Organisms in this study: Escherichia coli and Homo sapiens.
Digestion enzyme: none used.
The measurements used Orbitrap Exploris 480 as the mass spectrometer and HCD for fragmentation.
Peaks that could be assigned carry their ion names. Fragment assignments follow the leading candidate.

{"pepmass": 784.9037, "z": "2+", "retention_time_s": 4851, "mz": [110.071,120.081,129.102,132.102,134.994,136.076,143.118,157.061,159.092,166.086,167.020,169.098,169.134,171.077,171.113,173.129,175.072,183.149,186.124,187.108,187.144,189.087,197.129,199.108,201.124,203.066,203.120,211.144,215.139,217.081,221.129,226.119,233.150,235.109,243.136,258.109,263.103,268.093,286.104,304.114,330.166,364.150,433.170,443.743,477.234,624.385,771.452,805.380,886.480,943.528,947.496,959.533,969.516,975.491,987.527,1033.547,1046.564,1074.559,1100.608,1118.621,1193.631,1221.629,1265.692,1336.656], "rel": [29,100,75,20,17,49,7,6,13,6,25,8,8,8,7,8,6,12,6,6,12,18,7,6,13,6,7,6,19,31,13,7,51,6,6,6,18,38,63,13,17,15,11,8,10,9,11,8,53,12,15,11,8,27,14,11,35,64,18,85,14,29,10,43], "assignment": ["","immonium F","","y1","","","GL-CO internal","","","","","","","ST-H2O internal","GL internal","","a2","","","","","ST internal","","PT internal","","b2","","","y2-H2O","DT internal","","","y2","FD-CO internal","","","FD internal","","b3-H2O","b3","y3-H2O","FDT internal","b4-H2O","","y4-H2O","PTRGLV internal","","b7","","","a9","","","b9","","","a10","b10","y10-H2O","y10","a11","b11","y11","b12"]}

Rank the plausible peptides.
#1 DSTFPTRGLVFDTL, very high, 99%